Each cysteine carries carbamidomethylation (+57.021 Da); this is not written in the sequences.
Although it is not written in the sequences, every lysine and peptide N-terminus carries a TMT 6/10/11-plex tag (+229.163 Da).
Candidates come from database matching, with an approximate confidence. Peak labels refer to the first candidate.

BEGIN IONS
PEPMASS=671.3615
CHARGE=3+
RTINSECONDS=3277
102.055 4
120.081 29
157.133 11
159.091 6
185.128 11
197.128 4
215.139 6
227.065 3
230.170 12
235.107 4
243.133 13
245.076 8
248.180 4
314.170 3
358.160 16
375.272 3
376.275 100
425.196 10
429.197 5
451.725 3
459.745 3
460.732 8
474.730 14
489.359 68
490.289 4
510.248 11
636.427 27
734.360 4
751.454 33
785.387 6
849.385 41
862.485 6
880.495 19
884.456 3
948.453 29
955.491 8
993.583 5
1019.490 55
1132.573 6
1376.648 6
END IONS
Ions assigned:
* 376.275 = y1+ +K
* 489.359 = y2+ +L
* 636.427 = y3+ +F
* 751.454 = y4+ +D
* 880.495 = y5+ +E
* 993.583 = y6+ +L
* 490.289 = b2+ +LM[+15.9949]
* 734.360 = b4+ +ED
* 849.385 = b5+ +D
* 948.453 = b6+ +V
* 1019.490 = b7+ +A
* 1132.573 = b8+ +L
* 1376.648 = b10+ +ED
* 862.485 = y5-H2O+
* 785.387 = b5-CH4SO+
* 884.456 = b6-CH4SO+
* 955.491 = b7-CH4SO+
* 157.133 = int(AL-CO)
* 185.128 = int(AL)
* 215.139 = int(LE-CO)
* 227.065 = int(ED-H2O)
* 243.133 = int(LE)
* 245.076 = int(ED)
* 314.170 = int(ALE)
* 358.160 = int(LED)
* 429.197 = int(ALED)
* 102.055 = Imm-E
* 120.081 = Imm-F
* 230.170 = whole tag
Best candidate: LM[+15.9949]EDDVALEDFLK
Confidence: 99%
Also possible: none
Molecular formula: C84[13C]8H148N16[15N]2O29S
Precursor error: +1.9 ppm
Source protein: OmpA-like domain-containing protein (DQK91_12675, A0A6P1ZG84)
Location: 205-217
Stretches of unproven order: L1-M2, E3-D4

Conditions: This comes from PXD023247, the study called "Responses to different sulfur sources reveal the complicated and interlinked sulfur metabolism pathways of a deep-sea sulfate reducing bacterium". The sample was obtained from Oceanidesulfovibrio marinus. Recorded for this sample: run type: fraction series; strain: CS1; material: cells. Digestion was done with trypsin. Data were collected with HCD fragmentation on Q Exactive Plus.